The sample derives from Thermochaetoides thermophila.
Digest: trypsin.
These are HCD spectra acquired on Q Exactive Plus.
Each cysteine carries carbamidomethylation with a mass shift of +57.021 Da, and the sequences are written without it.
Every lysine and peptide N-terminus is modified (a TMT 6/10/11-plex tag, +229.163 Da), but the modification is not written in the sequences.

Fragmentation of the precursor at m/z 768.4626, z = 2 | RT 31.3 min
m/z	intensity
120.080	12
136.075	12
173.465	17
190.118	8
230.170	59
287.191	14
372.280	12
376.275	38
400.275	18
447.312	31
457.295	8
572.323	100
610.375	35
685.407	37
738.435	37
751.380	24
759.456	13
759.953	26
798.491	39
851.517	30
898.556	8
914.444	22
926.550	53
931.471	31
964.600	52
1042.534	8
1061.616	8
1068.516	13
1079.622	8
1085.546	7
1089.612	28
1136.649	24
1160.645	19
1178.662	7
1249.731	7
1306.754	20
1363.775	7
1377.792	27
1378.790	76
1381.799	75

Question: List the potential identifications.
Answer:
1) GLGDLLQYAK, 99%

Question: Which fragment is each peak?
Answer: 572.323 (b4+); 230.170 (intact tag); 926.550 (b7+); 964.600 (y6+); 798.491 (b6+); 376.275 (y1+); 738.435 (y4+); 685.407 (b5+); 610.375 (y3+); 447.312 (y2+); 851.517 (y5+); 1089.612 (b8+); 759.953 (prec-NH3++); 1136.649 (y8+); 1160.645 (b9+); 400.275 (b2+); 287.191 (b1+); 759.456 (prec-H2O++); 136.075 (immonium Y); 372.280 (a2+); 457.295 (b3+); 898.556 (a7+); 1079.622 (y7+); 1061.616 (y7-H2O+); 1249.731 (y9+)

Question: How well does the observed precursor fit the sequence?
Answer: Calculated m/z 768.4635 implies an error of -1.2 ppm.

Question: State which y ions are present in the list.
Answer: y1, y2, y3, y4, y5, y6, y7, y8 and y9.

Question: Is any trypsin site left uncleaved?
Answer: No site was missed.

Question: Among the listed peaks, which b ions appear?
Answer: b1, b2, b3, b4, b5, b6, b7, b8 and b9.